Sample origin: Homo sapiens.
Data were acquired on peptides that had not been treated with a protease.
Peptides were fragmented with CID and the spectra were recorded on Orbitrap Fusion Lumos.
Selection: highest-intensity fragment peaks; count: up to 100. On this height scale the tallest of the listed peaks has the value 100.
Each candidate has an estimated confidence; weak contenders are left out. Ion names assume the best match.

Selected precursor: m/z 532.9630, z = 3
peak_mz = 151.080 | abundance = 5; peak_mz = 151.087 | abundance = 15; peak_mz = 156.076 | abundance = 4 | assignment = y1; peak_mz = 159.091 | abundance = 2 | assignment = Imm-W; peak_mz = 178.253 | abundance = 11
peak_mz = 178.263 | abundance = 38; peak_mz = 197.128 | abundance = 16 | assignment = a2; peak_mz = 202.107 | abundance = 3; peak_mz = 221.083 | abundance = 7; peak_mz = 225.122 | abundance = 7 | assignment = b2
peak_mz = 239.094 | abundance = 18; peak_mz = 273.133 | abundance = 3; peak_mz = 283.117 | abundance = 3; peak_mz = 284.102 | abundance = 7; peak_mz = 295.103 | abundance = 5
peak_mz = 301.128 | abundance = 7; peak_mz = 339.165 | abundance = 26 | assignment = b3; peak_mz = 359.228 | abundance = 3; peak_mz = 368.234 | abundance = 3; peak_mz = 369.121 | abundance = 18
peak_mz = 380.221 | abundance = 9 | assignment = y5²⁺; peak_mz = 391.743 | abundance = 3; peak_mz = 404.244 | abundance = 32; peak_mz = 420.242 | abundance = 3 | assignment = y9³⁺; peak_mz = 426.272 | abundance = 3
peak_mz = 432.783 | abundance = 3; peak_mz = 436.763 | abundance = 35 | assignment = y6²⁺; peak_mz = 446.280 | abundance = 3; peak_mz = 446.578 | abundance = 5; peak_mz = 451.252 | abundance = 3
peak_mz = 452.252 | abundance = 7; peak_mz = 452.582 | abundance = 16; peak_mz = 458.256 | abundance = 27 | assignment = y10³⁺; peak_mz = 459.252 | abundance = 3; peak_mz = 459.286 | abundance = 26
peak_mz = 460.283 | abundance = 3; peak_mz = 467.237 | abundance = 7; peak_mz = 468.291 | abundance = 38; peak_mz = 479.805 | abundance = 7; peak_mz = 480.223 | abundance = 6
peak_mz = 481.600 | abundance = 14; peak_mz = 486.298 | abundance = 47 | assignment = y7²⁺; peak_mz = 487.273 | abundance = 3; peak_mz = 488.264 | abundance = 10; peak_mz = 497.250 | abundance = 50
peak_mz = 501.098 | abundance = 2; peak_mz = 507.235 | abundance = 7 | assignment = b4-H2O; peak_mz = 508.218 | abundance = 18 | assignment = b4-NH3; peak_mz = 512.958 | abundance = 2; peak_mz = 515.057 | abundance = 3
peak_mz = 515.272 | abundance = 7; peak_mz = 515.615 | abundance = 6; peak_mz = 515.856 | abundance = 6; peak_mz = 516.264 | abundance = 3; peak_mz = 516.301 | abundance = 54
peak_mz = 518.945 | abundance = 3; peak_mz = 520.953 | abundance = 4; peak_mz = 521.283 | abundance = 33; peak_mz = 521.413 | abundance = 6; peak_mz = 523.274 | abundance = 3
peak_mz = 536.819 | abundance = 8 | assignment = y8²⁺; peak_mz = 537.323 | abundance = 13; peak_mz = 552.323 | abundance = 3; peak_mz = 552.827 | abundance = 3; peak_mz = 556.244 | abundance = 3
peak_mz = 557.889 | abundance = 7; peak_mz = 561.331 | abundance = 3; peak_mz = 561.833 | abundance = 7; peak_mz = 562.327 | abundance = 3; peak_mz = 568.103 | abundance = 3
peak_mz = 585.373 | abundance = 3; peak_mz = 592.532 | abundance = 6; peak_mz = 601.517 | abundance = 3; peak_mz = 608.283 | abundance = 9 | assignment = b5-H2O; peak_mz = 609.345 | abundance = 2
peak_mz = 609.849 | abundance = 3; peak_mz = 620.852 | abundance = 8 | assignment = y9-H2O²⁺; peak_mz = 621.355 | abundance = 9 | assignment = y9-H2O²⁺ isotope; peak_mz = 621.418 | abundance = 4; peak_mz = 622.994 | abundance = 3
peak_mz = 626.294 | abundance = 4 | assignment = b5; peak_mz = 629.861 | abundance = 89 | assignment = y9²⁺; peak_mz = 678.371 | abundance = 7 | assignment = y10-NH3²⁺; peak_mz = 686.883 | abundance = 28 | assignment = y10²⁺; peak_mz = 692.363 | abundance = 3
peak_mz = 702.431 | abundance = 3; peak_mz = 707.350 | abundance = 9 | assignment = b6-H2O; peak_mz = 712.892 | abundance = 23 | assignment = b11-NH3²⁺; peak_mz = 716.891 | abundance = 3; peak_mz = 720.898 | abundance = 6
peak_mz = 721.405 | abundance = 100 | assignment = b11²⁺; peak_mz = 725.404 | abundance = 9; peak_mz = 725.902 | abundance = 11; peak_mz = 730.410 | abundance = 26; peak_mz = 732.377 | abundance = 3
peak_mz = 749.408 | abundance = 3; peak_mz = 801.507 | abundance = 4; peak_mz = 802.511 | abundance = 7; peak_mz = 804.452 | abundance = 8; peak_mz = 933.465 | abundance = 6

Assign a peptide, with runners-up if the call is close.
* [Gln->pyro-Glu]-QINWTVLYRRKH (prob. 99%)